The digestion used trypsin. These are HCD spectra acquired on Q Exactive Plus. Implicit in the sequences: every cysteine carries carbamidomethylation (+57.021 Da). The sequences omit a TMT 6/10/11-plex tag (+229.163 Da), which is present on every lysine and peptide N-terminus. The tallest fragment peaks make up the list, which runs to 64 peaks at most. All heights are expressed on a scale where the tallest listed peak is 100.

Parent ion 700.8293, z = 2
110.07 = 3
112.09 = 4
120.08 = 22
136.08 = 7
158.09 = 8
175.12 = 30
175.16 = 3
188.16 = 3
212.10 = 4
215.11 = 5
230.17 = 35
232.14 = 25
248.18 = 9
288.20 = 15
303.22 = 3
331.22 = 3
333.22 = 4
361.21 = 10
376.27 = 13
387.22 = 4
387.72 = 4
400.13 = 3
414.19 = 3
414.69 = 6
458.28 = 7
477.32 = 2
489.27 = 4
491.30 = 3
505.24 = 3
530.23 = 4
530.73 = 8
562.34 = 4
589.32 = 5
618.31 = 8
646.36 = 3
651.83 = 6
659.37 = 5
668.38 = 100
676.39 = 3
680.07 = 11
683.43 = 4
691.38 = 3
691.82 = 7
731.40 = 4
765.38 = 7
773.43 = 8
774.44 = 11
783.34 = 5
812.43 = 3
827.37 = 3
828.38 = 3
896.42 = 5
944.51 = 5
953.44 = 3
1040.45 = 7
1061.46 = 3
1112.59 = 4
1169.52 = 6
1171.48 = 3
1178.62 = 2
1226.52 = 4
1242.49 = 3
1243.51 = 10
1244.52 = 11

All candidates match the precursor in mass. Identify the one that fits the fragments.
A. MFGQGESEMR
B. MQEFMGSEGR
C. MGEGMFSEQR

MQEFMGSEGR, option B. Tally of matched b and y ions: 4 for A, 12 for B and 4 for C.

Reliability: high
Peak assignments:
| m/z | ion |
|---|---|
| 112.09 | imm R-NH3 |
| 120.08 | imm F |
| 158.09 | y1-NH3 |
| 175.12 | y1 |
| 215.11 | y2-NH3 |
| 230.17 | cleaved tag |
| 232.14 | y2 |
| 333.22 | a1 |
| 361.21 | b1 |
| 489.27 | b2 |
| 505.24 | y5 |
| 618.31 | b3 |
| 691.82 | parent-H2O^2+ |
| 765.38 | b4 |
| 783.34 | y7 |
| 896.42 | b5 |
| 953.44 | b6 |
| 1040.45 | y9 |
| 1169.52 | b8 |
Probably mixed in: HDETDYSFVPNADK, charge 3, m/z 699.35; its peaks: y1 376.27, y2 491.30, y3 562.34, y4 676.39, y5 773.43, b5 827.37